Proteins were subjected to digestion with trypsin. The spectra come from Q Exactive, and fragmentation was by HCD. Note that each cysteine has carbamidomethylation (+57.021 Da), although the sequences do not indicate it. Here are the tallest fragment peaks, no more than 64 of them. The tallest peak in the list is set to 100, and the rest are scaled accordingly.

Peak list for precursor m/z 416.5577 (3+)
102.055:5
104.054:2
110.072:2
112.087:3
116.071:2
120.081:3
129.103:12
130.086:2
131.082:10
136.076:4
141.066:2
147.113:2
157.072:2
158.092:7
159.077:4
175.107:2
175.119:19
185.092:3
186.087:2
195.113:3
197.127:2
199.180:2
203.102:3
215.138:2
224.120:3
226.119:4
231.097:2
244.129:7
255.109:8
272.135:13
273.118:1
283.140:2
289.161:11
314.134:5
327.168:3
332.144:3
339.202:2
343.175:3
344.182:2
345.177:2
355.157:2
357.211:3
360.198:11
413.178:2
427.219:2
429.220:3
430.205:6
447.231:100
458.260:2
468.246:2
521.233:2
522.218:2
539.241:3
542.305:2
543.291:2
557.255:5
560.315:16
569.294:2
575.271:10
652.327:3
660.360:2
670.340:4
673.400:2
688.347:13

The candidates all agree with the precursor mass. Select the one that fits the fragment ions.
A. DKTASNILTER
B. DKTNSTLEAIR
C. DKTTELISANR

Pick C, DKTTELISANR. Matched b and y ions: 3 for A, 3 for B and 11 for C.

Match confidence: confident
Assigned peaks:
| m/z | ion |
|---|---|
| 175.119 | y1 |
| 289.161 | y2 |
| 360.198 | y3 |
| 447.231 | y4 |
| 224.120 | y4++ |
| 560.315 | y5 |
| 673.400 | y6 |
| 244.129 | b2 |
| 345.177 | b3 |
| 575.271 | b5 |
| 688.347 | b6 |
| 158.092 | y1-NH3 |
| 272.135 | y2-NH3 |
| 343.175 | y3-NH3 |
| 429.220 | y4-H2O |
| 430.205 | y4-NH3 |
| 542.305 | y5-H2O |
| 543.291 | y5-NH3 |
| 226.119 | b2-H2O |
| 327.168 | b3-H2O |
| 557.255 | b5-H2O |
| 670.340 | b6-H2O |
| 660.360 | a6 |
| 131.082 | int SA-CO |
| 141.066 | int SA-H2O |
| 159.077 | int SA |
| 175.107 | int TT-CO |
| 185.092 | int TT-H2O |
| 186.087 | int AN |
| 203.102 | int TT |
| 231.097 | int TE |
| 255.109 | int SAN-H2O |
| 273.118 | int SAN |
| 314.134 | int TTE-H2O |
| 332.144 | int TTE |
| 344.182 | int TEL |
| 102.055 | immonium E |
| 112.087 | immonium R-NH3 |